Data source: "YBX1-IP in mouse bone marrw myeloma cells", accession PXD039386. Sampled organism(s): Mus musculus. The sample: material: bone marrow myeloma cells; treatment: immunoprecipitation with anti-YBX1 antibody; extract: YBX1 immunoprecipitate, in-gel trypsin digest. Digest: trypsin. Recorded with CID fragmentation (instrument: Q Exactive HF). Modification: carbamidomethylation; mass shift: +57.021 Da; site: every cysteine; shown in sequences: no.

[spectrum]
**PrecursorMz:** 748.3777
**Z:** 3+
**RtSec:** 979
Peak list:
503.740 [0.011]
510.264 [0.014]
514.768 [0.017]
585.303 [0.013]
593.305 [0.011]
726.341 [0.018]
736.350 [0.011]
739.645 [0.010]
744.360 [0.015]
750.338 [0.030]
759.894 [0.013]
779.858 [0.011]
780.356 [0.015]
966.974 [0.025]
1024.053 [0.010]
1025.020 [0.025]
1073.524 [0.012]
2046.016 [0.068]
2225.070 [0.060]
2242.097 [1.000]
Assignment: unassigned